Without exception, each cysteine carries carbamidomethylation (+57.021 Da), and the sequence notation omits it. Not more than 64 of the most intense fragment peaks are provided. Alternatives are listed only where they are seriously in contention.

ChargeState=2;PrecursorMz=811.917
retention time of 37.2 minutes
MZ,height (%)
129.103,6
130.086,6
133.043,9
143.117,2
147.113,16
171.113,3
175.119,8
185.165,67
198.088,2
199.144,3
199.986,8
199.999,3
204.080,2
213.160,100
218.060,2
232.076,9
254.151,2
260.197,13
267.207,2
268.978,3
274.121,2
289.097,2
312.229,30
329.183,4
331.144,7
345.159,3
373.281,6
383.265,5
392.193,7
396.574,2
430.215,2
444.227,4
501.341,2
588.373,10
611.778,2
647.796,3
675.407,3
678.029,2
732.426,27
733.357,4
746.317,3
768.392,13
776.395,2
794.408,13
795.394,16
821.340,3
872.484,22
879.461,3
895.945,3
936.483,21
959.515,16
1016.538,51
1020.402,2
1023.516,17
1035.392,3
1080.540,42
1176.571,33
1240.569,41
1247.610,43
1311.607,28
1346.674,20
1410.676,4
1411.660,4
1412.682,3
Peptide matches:
1) IVVACGSGM[Oxidation]GSSQIIK [0.99]
Molecular formula: C67H119N19O23S2
Intensity explained: 85%
Bond coverage: 14 of 15
From protein: PTS sugar transporter subunit IIB (FUT82_11200, A0A0B7GUK2)
Position in protein: 4-19
Precursor neutral mass: 1621.819 Da
Stretches of unproven order: I1-V2
Peak identities:
| m/z | ion |
|---|---|
| 129.103 | y(1)-H2O |
| 130.086 | y(1)-NH3 |
| 133.043 | C(cam) immonium |
| 143.117 | internal-VA-CO |
| 147.113 | y(1) |
| 171.113 | internal-VA |
| 185.165 | a(2) |
| 199.144 | internal-VV |
| 204.080 | internal-AC-CO |
| 213.160 | b(2) |
| 218.060 | internal-CG |
| 232.076 | internal-AC |
| 260.197 | y(2) |
| 289.097 | internal-ACG |
| 312.229 | b(3) |
| 329.183 | internal-SQI |
| 331.144 | internal-VAC |
| 373.281 | y(3) |
| 383.265 | b(4) |
| 430.215 | internal-VVAC |
| 501.341 | y(4) |
| 588.373 | y(5) |
| 611.778 | y(12)-H2O++ |
| 647.796 | y(13)-NH3++ |
| 675.407 | y(6) |
| 732.426 | y(7) |
| 872.484 | y(9)-CH4SO |
| 879.461 | y(8) |
| 936.483 | y(9) |
| 959.515 | y(10)-CH4SO |
| 1016.538 | y(11)-CH4SO |
| 1023.516 | y(10) |
| 1080.540 | y(11) |
| 1176.571 | y(12)-CH4SO |
| 1240.569 | y(12) |
| 1247.610 | y(13)-CH4SO |
| 1311.607 | y(13) |
| 1346.674 | y(14)-CH4SO |
| 1410.676 | y(14) |

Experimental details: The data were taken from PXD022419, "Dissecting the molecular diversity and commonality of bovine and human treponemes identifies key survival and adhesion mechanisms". Experimental condition: organism: Treponema phagedenis; material: cell pellet. Digestion protease: trypsin. Run on Q Exactive.